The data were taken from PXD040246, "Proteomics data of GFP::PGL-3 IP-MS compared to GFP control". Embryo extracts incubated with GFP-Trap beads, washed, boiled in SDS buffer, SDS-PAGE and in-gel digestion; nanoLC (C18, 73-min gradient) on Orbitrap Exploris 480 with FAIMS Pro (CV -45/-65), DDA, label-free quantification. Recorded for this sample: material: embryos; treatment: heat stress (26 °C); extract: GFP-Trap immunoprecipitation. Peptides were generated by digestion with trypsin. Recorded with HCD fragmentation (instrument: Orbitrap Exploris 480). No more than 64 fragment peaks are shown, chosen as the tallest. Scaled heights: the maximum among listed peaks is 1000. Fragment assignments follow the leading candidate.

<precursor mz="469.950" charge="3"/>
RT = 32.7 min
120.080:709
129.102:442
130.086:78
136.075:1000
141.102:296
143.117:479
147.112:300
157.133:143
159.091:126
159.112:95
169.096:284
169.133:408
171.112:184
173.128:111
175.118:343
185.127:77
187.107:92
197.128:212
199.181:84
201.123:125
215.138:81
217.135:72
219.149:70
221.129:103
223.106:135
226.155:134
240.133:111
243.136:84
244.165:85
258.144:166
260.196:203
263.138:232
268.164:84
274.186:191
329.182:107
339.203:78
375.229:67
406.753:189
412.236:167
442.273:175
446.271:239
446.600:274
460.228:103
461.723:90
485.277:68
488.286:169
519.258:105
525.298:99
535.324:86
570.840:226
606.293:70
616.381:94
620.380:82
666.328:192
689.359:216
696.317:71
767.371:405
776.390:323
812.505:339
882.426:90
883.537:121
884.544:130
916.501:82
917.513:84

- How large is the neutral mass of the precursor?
  Multiplying (m/z − 1.00728) by 3 gives a neutral mass of 1406.828 Da.

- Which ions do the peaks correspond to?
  {"263.138": "y2", "488.286": "y4", "616.381": "y5", "812.505": "y7", "406.753": "y7 2+", "883.537": "y8", "442.273": "y8 2+", "535.324": "y10 2+", "570.840": "y11 2+", "620.380": "y12 2+", "446.271": "y13 3+", "169.096": "b2", "268.164": "b3", "339.203": "b4", "525.298": "b6", "141.102": "a2", "240.133": "int VAS-H2O", "258.144": "int VAS", "329.182": "int ASVA", "120.080": "immonium F", "884.544": "y8 isotope"}

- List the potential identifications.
  APVASVAPVKPKPF, 99%